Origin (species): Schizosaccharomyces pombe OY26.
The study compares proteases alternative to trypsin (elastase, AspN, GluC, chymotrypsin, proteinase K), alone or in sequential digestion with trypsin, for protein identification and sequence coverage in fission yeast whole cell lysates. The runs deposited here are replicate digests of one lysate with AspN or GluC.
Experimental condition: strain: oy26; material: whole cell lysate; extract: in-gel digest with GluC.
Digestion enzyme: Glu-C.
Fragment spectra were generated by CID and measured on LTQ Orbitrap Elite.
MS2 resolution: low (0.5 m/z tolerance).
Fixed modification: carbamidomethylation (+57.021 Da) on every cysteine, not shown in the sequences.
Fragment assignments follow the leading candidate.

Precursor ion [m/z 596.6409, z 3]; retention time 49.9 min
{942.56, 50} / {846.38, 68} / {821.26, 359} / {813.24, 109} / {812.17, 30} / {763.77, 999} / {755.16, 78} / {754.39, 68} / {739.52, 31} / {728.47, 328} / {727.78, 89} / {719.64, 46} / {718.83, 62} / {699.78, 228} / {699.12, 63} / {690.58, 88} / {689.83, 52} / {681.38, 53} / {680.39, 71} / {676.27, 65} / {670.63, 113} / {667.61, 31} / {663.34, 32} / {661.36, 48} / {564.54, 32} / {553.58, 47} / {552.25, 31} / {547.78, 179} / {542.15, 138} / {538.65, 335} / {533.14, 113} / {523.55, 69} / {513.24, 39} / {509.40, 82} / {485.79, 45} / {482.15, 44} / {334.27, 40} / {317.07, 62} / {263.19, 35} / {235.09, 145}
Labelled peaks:
a2: 235.09
b2: 263.19
y2: 334.27
y13^3: 509.40
b14^3: 547.78
y10^2: 564.54
b5: 661.36
b12^2: 670.63
y12-H2O^2: 690.58
y12^2: 699.78
b13^2: 727.78
y13^2: 763.77
y14^2: 813.24
b14^2: 821.26
y7: 846.38
b8: 942.56
Best candidate: YVKNRPLAPKGDDWE
Chance of being right: 0.99
Monoisotopic mass: 1786.9002 Da; Error: +0.4 ppm; Intensity explained: 58%; Cleavages seen: 8 of 14; Organism: Schizosaccharomyces pombe; Residues whose order the peaks leave open: N4-R5, P6-A8, P9-D12